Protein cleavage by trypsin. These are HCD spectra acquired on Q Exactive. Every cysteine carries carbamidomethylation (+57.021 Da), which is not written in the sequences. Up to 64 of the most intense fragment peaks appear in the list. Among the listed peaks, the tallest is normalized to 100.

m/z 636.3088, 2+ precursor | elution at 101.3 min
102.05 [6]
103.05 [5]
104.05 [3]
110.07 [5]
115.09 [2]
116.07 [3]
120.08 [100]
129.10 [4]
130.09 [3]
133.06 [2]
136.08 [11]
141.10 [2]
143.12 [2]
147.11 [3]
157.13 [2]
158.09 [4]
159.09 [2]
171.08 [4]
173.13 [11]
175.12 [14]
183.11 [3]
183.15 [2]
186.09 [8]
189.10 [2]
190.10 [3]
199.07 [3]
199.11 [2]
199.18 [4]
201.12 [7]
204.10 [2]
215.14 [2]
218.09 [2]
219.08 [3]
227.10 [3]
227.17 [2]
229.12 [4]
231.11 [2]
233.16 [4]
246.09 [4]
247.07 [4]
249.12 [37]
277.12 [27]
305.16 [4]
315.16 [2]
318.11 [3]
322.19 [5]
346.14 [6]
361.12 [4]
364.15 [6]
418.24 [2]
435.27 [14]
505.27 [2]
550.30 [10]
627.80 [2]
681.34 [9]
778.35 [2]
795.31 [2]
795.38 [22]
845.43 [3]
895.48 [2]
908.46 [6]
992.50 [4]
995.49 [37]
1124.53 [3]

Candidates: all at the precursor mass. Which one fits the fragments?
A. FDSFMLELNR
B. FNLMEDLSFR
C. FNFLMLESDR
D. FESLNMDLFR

D = FESLNMDLFR. Matching the b and y ions to the spectrum gives 2 for A, 3 for B, 2 for C and 11 for D.

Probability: 0.99
Annotation:
120.08,F immonium
249.12,a(2)
995.49,y(8)
277.12,b(2)
795.38,y(6)
175.12,y(1)
435.27,y(3)
173.13,int SL-CO
550.30,y(4)
681.34,y(5)
201.12,int SL
908.46,y(7)
364.15,b(3)
346.14,b(3)-H2O
102.05,E immonium
322.19,y(2)
158.09,y(1)-NH3
247.07,int MD
361.12,int NMD
305.16,y(2)-NH3
246.09,int NM
229.12,int DL
1124.53,y(9)
183.11,int SL-H2O
219.08,int MD-CO
104.05,M immonium
778.35,y(6)-NH3
315.16,int SLN
627.80,precursor-NH3++
218.09,int NM-CO
418.24,y(3)-NH3